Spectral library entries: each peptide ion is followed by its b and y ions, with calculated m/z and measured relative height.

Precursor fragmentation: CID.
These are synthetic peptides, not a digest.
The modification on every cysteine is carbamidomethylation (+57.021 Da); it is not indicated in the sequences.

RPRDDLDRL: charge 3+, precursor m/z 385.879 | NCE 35
132.102  15 y1
205.635  55 b3^2+
254.161  108 b2
258.661  14 y4^2+
263.148  430 b4^2+
288.203  197 y2
316.174  6 y5^2+
320.662  999 b5^2+
377.204  74 b6^2+
403.230  182 y3
410.262  3 b3
434.717  445 b7^2+
451.738  23 y7^2+
500.265  275 y8^2+
512.768  26 b8^2+
516.314  405 y4
525.289  5 b4
631.341  118 y5
640.316  21 b5
746.368  17 y6
753.400  1 b6
868.427  2 b7
902.469  1 y7

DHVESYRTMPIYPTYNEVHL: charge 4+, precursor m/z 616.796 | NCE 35
241.106  3 b4^2+
249.140  4 y4^2+
253.093  31 b2
269.161  25 y2
296.472  7 b7^3+
306.161  4 y5^2+
330.154  8 b8^3+
352.162  23 b3
366.153  2 b6^2+
368.229  40 y3
387.693  18 y6^2+
438.217  7 y7^2+
444.204  21 b7^2+
481.204  21 b4
486.743  267 y8^2+
494.728  32 b8^2+
497.272  40 y4
498.234  70 b12^3+
530.585  22 b13^3+
560.248  177 b9^2+
564.268  66 b14^3+
568.236  65 b5
568.275  65 y9^2+
578.628  52 y14^3+
608.774  316 b10^2+
611.315  3 y5
618.622  2 b15^3+
656.637  67 b16^3+
665.316  663 b11^2+
673.343  31 y11^2+
699.651  50 b17^3+
705.007  82 y17^3+
731.299  28 b6
738.863  48 y12^2+
746.848  999 b12^2+
774.378  69 y6
778.360  55 b19^3+
783.716  14 y19^3+
789.387  14 y13^2+
795.375  25 b13^2+
845.898  17 b14^2+
867.438  17 y14^2+
875.426  77 y7
887.401  18 b7
927.430  15 b15^2+
972.479  56 y8
984.451  6 b16^2+
988.448  12 b8
992.485  5 y16^2+
1048.973  6 b17^2+
1098.507  2 b18^2+
1106.541  1 y18^2+
1119.489  32 b9
1135.542  2 y9
1329.626  3 b11
1476.719  1 y12

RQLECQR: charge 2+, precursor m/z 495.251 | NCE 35
175.119  93 y1
264.150  15 b4^2+
285.167  66 b2
303.178  56 y2
344.166  29 b5^2+
408.195  100 b6^2+
417.200  999 y6^2+
463.208  574 y3
527.294  602 b4
687.324  93 b5
705.335  246 y5
815.383  184 b6
833.393  256 y6

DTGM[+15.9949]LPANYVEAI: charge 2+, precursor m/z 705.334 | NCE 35
203.139  43 y2
217.082  10 b2
274.103  6 b3
332.182  109 y3
421.139  142 b4
431.250  102 y4
534.223  772 b5
594.313  149 y5
631.276  317 b6
708.356  6 y6
779.393  73 y7
816.356  207 b8
876.446  999 y8
979.419  259 b9
989.530  132 y9
1078.487  366 b10
1136.566  7 y10
1193.587  8 y11
1207.530  395 b11
1278.567  281 b12
1294.635  4 y12

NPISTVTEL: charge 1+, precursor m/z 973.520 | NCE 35
325.187  154 b3
362.192  28 y3
412.219  58 b4
461.261  6 y4
513.267  32 b5
562.308  4 y5
612.335  472 b6
649.340  94 y6
713.383  312 b7
762.424  34 y7
842.425  999 b8
859.477  173 y8

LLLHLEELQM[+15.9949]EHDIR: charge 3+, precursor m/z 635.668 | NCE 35
227.175  115 b2
239.163  2 b4^2+
270.648  20 y4^2+
288.203  540 y2
335.169  2 y5^2+
340.259  18 b3
360.226  9 b6^2+
403.230  33 y3
408.687  28 y6^2+
472.716  27 y7^2+
477.318  88 b4
481.289  23 b8^2+
529.258  93 y8^2+
540.289  72 y4
545.319  37 b9^2+
590.402  117 b5
593.780  45 y9^2+
658.301  120 y10^2+
669.331  56 y5
683.358  83 b11^2+
714.843  401 y11^2+
719.445  46 b6
751.887  109 b12^2+
783.372  407 y12^2+
809.401  999 b13^2+
816.367  74 y6
839.914  445 y13^2+
848.488  93 b7
865.943  22 b14^2+
896.457  31 y14^2+
944.425  20 y7
961.572  59 b8
1057.510  9 y8
1089.630  26 b9
1186.552  8 y9
1236.666  2 b10
1315.595  4 y10
1365.708  11 b11
1428.679  4 y11

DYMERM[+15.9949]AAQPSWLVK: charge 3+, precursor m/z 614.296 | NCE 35
180.136  3 y3^2+
246.181  27 y2
273.176  4 y4^2+
279.098  55 b2
348.145  5 b5^2+
359.265  24 y3
365.218  142 y6^2+
410.138  53 b3
421.662  31 b6^2+
429.248  53 y7^2+
457.181  88 b7^2+
464.766  18 y8^2+
492.699  347 b8^2+
500.285  105 y9^2+
539.181  109 b4
545.345  42 y4
556.729  999 b9^2+
605.255  745 b10^2+
632.377  39 y5
648.771  28 b11^2+
651.853  59 y11^2+
695.282  35 b5
716.374  122 y12^2+
729.429  680 y6
741.811  69 b12^2+
781.895  453 y13^2+
842.317  46 b6
847.887  117 b14^2+
857.488  250 y7
863.426  26 y14^2+
913.354  226 b7
928.525  43 y8
984.391  342 b8
999.562  29 y9
1112.450  41 b9
1209.503  1 b10

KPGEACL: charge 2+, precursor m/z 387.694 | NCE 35
132.102  264 y1
226.155  148 b2
242.132  13 b5^2+
283.176  5 b3
292.133  131 y2
322.147  411 b6^2+
363.170  190 y3
412.219  226 b4
483.256  189 b5
492.212  4 y4
549.234  82 y5
643.287  999 b6
646.286  14 y6

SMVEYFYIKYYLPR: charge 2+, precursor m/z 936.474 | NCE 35
272.172  10 y2
318.148  17 b3
385.256  38 y3
447.191  29 b4
476.784  28 y7^2+
548.319  193 y4
558.316  47 y8^2+
581.286  46 b9^2+
610.254  38 b5
631.850  16 y9^2+
711.382  571 y5
713.382  217 y10^2+
744.349  29 b11^2+
757.323  78 b6
777.903  233 y11^2+
800.891  999 b12^2+
827.437  189 y12^2+
839.477  502 y6
849.418  185 b13^2+
892.958  155 y13^2+
920.386  202 b7
952.561  191 y7
1033.470  65 b8
1115.625  328 y8
1161.565  40 b9
1262.693  341 y9
1324.628  78 b10
1425.757  134 y10
1487.692  46 b11
1554.799  49 y11
1600.776  47 b12
1653.868  41 y12
1697.828  22 b13

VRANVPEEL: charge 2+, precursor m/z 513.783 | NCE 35
221.132  1 b4^2+
256.177  12 b2
261.145  30 y2
270.666  2 b5^2+
319.193  11 b6^2+
327.214  5 b3
383.714  22 b7^2+
390.187  9 y3
441.257  33 b4
448.235  653 b8^2+
464.248  3 y8^2+
487.240  889 y4
540.325  999 b5
586.308  17 y5
637.378  14 b6
700.351  1 y6
766.421  146 b7
771.388  15 y7
895.463  116 b8
927.489  1 y8

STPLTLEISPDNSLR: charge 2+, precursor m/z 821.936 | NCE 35
286.140  3 b3
288.203  8 y2
375.235  10 y3
399.224  11 b4
451.241  2 y8^2+
489.278  17 y4
500.271  20 b5
515.762  6 y9^2+
572.304  1 y10^2+
604.305  9 y5
613.356  41 b6
622.828  2 y11^2+
679.370  10 y12^2+
701.358  682 y6
727.896  999 y13^2+
742.398  98 b7
778.420  19 y14^2+
788.390  853 y7
855.482  180 b8
901.474  294 y8
942.514  215 b9
1030.516  331 y9
1039.567  2 b10
1143.600  110 y10
1154.594  7 b11
1244.648  82 y11
1268.637  16 b12
1355.669  12 b13
1357.732  3 y12
1454.785  12 y13
1468.753  18 b14